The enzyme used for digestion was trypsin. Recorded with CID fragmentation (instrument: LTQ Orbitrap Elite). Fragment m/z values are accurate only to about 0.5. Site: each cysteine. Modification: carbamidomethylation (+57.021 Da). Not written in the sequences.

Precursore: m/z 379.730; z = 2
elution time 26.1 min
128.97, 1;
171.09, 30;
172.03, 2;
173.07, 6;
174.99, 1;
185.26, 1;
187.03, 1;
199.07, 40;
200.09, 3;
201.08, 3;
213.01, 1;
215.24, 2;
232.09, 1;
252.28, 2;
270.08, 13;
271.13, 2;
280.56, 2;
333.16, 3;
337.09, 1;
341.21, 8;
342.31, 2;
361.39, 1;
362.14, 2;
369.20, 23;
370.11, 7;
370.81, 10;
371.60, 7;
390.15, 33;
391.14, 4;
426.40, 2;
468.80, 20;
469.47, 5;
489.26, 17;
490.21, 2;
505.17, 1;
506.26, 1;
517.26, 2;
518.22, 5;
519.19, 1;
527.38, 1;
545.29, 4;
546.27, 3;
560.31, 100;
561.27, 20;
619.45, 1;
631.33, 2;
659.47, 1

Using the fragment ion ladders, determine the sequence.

Precursor neutral mass is 757.445 Da (m/z 379.730, charge state 2+).

y series, C-terminal end first, starting from the mass of water plus a proton (19.018):
y 333.16: +314.14 = a gap (could be K/Q + W, in either order)
y 390.15: +56.99 = G
y 489.26: +99.11 = V
y 560.31: +71.05 = A
What remains between the final y ion and the whole peptide (MH+)? 198.14 = a gap (could be P + T, or V + V, in either order)

b ions, from the N-terminus, starting at a proton (1.007):
b2 199.07: +198.06 = a gap (could be P + T, or V + V, in either order)
b3 270.08: +71.01 = A
b4 369.20: +99.12 = V

That gives [gap 198.06]AVG[gap 314.14]; these steps do not settle the rest.

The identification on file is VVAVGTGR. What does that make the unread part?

198.06 Da is VV, whose residues add up to 198.137.
314.14 Da is TGR, whose residues add up to 314.170.
Whole peptide: calculated 757.445 Da, measured 757.445.

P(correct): 99%
Annotated peaks: a(2) at 171.09; b(2) at 199.07; b(3) at 270.08; y(6)++ at 280.56; y(3) at 333.16; a(4) at 341.21; b(4) at 369.20; b(4) iso1 at 370.11; p-H2O++ at 370.81; y(4) at 390.15; y(4) iso1 at 391.14; y(5) at 489.26; y(5) iso1 at 490.21; y(6) at 560.31; y(6) iso1 at 561.27